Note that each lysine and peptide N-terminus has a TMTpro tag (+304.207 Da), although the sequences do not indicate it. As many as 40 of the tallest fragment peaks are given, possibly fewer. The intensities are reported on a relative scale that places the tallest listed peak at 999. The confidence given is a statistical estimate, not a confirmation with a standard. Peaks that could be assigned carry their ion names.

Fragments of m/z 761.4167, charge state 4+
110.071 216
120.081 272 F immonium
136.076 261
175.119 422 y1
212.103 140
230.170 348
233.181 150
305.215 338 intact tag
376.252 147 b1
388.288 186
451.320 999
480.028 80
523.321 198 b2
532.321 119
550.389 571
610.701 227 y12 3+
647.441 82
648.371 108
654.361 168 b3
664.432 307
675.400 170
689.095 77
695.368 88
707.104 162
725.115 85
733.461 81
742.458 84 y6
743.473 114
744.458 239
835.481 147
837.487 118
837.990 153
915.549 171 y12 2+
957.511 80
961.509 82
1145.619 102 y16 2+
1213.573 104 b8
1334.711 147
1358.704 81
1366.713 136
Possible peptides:
1. AFMVTDEDIRKQEELVQQVR (very likely)
Error: -2.9 ppm
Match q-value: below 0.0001
Protein match: Methyl-CpG-binding domain protein 3 (MBD3, O95983)
Residues: 217-236
Observed mass: 3041.638 Da

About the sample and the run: The biological material was derived from Homo sapiens. Sample conditions: strain: LNCaP; material: nuclear lysate. Digestion: trypsin. Spectra were recorded on Orbitrap Exploris 480 using HCD fragmentation.